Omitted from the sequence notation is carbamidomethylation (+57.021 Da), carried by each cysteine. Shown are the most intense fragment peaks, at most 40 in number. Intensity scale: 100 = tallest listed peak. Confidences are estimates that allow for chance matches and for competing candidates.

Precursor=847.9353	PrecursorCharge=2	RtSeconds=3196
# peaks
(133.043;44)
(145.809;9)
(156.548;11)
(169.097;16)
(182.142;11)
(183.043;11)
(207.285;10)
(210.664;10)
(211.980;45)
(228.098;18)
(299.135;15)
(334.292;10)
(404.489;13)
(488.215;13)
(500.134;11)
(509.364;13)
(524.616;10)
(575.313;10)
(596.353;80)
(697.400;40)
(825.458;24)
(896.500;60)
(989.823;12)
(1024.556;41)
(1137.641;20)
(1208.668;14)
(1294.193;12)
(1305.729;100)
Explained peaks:
* 133.043 = imm C(cam)
* 169.097 = internal-AP
* 596.353 = y(6)
* 697.400 = y(7)
* 825.458 = y(8)
* 896.500 = y(9)
* 1024.556 = y(10)
* 1137.641 = y(11)
* 1208.668 = y(12)
* 1305.729 = y(13)
Plausible peptides: {"TGCAPALQAQTPGLGPR": "99%"}
Modified residues: only the fixed ones
Molecular formula: C71H119N23O23S
Error: -0.6 ppm
Share of listed intensity explained: 64%
Cleavages seen: 8 of 16
Protein match: Laminin subunit alpha-5 (LAMA5, O15230)
Position in protein: 3290-3306
Species: Homo sapiens
Observed mass: 1693.856 Da

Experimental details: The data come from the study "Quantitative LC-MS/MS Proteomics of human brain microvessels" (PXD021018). Sampled organism(s): Homo sapiens. Experimental condition: material: brain microvessels; extract: tryptic peptides (FASP). The sample was digested using trypsin. Acquired on Q Exactive HF with HCD.